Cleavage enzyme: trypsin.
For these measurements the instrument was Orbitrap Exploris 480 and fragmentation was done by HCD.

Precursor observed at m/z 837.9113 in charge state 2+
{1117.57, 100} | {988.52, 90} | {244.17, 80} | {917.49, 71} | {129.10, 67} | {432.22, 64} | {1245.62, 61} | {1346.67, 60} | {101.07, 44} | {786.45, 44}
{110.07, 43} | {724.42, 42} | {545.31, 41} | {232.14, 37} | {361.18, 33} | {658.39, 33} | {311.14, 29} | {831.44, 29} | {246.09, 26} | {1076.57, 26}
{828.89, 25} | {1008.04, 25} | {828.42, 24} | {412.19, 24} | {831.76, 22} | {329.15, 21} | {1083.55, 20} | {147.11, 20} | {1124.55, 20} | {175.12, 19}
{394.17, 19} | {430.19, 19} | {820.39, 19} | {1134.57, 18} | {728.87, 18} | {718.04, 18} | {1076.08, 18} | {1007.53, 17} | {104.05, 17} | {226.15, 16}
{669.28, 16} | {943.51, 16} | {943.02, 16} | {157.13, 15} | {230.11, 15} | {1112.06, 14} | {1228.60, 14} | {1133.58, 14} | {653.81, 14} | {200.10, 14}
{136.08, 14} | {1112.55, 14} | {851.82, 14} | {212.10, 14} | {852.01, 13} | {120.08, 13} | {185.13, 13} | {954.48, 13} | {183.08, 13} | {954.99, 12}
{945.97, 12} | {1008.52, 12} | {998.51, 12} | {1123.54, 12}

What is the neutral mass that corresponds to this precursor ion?
In daltons, 1673.808, from (m/z − 1.00728) × 2.

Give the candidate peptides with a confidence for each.
EAQTQEAMQLLAEGR (prob. 0.99)

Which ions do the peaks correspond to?
101.07 imm(Q); 104.05 imm(M); 157.13 LA-CO internal; 175.12 y_1+; 183.08 b_2-H2O+; 185.13 LA internal; 200.10 AQ internal; 212.10 QT-H2O internal; 230.11 QT internal; 232.14 y_2+; 311.14 b_3-H2O+; 329.15 b_3+; 361.18 y_3+; 412.19 b_4-H2O+; 430.19 b_4+; 432.22 y_4+; 545.31 y_5+; 658.39 y_6+; 669.28 b_6-H2O+; 728.87 y_13-H2O++; 786.45 y_7+; 917.49 y_8+; 988.52 y_9+; 1117.57 y_10+; 1228.60 y_11-NH3+; 1245.62 y_11+; 1346.67 y_12+

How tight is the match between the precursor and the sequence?
The error is +2.2 ppm, given a calculated m/z of 837.9094.